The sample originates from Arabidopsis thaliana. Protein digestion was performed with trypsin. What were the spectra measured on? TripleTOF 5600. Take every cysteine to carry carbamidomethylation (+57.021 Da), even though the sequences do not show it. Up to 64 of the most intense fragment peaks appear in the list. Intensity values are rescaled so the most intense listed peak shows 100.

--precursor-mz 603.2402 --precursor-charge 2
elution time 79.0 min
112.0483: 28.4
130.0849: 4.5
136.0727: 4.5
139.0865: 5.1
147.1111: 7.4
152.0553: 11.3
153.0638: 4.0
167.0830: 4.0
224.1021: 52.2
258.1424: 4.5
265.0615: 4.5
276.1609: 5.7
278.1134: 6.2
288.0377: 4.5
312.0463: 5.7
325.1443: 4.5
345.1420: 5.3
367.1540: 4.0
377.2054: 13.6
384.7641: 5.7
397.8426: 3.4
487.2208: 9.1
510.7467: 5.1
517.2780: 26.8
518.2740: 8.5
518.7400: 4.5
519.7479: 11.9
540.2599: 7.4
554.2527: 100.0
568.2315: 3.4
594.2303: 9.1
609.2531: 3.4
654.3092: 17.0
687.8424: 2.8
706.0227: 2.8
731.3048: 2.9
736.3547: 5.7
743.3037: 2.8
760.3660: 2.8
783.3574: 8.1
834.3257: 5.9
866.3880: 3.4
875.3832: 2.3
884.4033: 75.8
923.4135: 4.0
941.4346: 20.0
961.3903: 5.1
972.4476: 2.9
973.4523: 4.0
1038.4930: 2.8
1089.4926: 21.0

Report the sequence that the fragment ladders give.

The precursor ion (m/z 603.2402, charge 2+) has a neutral mass of 1204.466 Da.

y series read C-terminus first; origin at water plus a proton (19.018):
y1 147.1111: +128.0933 = K
y2 276.1609: +129.0498 = E
y3 377.2054: +101.0445 = T
y4 540.2599: +163.0545 = Y
y5 654.3092: +114.0493 = N
y6 783.3574: +129.0482 = E
y7 884.4033: +101.0459 = T
y8 941.4346: +57.0313 = G
y9 1038.4930: +97.0584 = P
What remains between the final y ion and the whole peptide (MH+)? 166.98 = S(+79.97)

Assigned peptide S[Phospho]PGTENYTEK, theoretical mass 1204.465 Da.

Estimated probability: 0.99
Ion assignments: 130.08 (y1-NH3), 147.11 (y1), 167.08 (b2-H3PO4), 224.10 (b3-H3PO4), 258.14 (y2-H2O), 265.06 (b2), 276.16 (y2), 278.11 (int(NY)), 325.14 (b4-H3PO4), 345.14 (int(TEN)), 377.21 (y3), 510.75 (y9-H2O++), 519.75 (y9++), 540.26 (y4), 554.25 (prec-H3PO4++), 568.23 (b6-H3PO4), 594.23 (prec-H2O++), 654.31 (y5), 731.30 (b7-H3PO4), 783.36 (y6), 866.39 (y7-H2O), 884.40 (y7), 923.41 (y8-H2O), 941.43 (y8), 961.39 (b9-H3PO4), 1038.49 (y9)